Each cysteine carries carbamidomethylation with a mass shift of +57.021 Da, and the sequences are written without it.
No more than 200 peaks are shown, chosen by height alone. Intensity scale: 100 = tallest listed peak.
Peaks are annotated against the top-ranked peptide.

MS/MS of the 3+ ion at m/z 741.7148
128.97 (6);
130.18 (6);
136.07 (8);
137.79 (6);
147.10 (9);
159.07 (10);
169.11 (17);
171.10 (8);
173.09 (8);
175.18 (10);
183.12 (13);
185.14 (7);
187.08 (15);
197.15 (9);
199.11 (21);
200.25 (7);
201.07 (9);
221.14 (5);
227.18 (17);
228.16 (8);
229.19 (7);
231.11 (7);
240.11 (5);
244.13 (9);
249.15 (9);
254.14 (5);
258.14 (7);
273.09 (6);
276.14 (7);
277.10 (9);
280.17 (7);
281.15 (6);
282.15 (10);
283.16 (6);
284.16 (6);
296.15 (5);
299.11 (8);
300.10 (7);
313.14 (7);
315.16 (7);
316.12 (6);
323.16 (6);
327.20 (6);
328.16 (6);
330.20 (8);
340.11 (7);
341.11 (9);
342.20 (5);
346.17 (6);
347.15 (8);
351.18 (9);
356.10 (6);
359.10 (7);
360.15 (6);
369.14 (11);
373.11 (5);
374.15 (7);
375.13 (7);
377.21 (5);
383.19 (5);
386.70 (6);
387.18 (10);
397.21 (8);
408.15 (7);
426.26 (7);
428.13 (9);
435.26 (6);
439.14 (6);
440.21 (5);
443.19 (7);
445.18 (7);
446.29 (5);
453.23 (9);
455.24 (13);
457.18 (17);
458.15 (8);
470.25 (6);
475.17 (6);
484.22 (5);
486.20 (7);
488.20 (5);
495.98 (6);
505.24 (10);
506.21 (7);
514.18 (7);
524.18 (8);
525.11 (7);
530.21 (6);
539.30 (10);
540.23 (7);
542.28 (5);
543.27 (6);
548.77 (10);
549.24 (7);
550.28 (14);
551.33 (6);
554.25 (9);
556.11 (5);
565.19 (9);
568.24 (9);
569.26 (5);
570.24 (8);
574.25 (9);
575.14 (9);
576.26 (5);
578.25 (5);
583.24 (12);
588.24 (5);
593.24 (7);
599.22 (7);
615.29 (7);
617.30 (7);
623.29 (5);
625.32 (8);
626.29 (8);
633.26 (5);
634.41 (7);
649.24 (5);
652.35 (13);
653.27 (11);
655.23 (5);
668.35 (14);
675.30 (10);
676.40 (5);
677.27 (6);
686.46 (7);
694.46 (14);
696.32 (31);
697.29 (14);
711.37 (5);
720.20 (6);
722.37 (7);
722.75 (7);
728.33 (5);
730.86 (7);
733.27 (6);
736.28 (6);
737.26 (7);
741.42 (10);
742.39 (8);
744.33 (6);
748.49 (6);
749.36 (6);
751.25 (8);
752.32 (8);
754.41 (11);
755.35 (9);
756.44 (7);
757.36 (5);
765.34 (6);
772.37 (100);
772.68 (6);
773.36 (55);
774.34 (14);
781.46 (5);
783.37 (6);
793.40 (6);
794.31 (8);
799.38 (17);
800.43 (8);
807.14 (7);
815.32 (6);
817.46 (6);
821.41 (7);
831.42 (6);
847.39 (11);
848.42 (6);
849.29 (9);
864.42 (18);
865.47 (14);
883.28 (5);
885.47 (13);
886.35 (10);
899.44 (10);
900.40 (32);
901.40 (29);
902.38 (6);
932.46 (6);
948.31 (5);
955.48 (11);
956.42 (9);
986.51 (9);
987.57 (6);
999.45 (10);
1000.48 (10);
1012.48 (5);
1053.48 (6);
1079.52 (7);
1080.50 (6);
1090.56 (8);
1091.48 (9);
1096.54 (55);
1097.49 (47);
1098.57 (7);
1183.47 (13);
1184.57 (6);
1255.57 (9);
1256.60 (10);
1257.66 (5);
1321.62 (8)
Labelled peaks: 175.18 (y1 +R), 347.15 (y3 +GD), 574.25 (y5 +NI), 675.30 (y6 +T), 772.37 (y7 +P), 885.47 (y8 +L), 986.51 (y9 +T), 340.11 (b3 +LPE), 453.23 (b4 +L), 568.24 (b5 +D), 696.32 (b6 +Q), 793.40 (b7 +P), 864.42 (b8 +A), 1090.56 (b10 +PE), 754.41 (y7-18), 550.28 (b5-18), 847.39 (b8-17), 183.12 (a2), 551.33 (b5-18 isotope), 676.40 (y6 isotope), 697.29 (b6 isotope), 848.42 (b8-17 isotope), 987.57 (y9 isotope)
Top candidate: LPELDQPAPEFTLPTNIGDR
Confidence: 99%
PTMs: none; Chemical formula: C99H155N25O33; Matched intensity: 18%; Backbone bonds with an ion: 14 of 19; Stretches of unproven order: L1-E3, P9-E10, N16-I17, G18-D19

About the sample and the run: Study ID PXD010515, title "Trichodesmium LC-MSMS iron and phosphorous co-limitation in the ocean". The specimen is from Trichodesmium erythraeum IMS101. enzyme=trypsin. Acquisition instrument: Orbitrap Fusion. MS2 resolution: low (0.5 m/z tolerance).